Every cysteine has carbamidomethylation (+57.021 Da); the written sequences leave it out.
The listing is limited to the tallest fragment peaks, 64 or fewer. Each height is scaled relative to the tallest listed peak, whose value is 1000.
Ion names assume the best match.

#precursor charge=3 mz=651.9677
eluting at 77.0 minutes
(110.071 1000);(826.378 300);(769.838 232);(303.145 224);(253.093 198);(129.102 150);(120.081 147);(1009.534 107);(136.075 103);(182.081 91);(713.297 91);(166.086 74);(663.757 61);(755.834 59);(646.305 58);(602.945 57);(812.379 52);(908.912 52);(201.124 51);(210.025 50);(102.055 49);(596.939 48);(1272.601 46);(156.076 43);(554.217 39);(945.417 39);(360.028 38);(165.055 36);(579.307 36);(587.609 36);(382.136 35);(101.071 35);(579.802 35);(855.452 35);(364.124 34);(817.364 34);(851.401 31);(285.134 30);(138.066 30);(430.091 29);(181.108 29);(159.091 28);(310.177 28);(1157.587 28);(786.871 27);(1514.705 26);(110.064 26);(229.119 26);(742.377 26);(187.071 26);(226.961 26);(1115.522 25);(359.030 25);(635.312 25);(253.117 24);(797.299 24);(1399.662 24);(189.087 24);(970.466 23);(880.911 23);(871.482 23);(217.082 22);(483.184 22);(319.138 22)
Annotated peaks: 166.086 y1+, 303.145 y2+, 1157.587 y9+, 579.307 y9++, 1272.601 y10+, 786.871 y13++, 851.401 y14++, 908.912 y15++, 253.093 b2+, 382.136 b3+, 483.184 b4+, 554.217 b5+, 797.299 b7+, 663.757 b11++, 713.297 b12++, 769.838 b13++, 826.378 b14++, 285.134 y2-H2O+, 364.124 b3-H2O+, 817.364 b14-H2O++, 646.305 prec-NH3+++, 101.071 imm. Q, 102.055 imm. E, 110.071 imm. H, 120.081 imm. F
Leading candidate: HDETAQDEEDRVLIHF [secure, 99%]
PTMs: none | Elemental formula: C83H124N24O31 | Calculated monoisotopic mass: 1952.8864 Da | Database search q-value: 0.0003 | Taxon: Homo sapiens | Observed mass: 1952.881 Da

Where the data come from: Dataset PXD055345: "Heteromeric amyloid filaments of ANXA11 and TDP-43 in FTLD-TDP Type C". Organism(s): Homo sapiens. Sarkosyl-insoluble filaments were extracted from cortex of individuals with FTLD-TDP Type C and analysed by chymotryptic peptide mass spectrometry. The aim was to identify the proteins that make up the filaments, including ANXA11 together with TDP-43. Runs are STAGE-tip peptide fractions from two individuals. The sample: material: prefrontal cortex, sarkosyl-insoluble filament extract; clinical group: FTLD-TDP type C; extract: sarkosyl-insoluble, chymotrypsin digest; fraction: 1. Proteins were subjected to digestion with chymotrypsin. Mass spectrometer Q Exactive Plus, fragmentation HCD.